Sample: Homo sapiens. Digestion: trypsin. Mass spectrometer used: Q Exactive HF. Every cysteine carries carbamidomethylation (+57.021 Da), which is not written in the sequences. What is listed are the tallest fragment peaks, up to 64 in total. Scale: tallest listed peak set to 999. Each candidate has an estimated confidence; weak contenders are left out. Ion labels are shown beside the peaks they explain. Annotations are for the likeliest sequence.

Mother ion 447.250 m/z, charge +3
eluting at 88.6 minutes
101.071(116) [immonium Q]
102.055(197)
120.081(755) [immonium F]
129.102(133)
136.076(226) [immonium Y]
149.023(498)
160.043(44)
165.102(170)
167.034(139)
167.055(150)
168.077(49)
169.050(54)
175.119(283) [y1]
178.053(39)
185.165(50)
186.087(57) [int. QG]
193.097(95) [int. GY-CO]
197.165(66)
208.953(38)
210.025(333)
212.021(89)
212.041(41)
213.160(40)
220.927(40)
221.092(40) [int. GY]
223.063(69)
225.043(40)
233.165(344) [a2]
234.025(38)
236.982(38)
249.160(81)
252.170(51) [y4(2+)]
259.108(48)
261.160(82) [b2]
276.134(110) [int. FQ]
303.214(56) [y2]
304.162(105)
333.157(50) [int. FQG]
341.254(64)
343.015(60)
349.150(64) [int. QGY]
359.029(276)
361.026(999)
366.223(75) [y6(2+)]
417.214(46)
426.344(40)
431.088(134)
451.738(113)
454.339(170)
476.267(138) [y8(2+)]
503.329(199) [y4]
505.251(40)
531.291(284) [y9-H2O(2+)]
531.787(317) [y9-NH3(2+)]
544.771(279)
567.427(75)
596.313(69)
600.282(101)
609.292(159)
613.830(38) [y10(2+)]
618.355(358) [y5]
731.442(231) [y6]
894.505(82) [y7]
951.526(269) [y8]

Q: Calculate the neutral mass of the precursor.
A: Using (m/z − 1.00728) × 3, the mass is 1338.728 Da.

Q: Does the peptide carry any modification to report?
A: None.

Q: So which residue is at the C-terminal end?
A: Arginine, i.e. R.

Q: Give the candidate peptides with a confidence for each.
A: IFQGYIDSLKR (confidence 99%)

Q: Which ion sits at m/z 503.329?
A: m/z 503.329 represents y4, namely the last 4 residues (SLKR), charge 1+.

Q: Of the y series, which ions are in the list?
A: y1, y2, y4, y5, y6, y7, y8 and y10.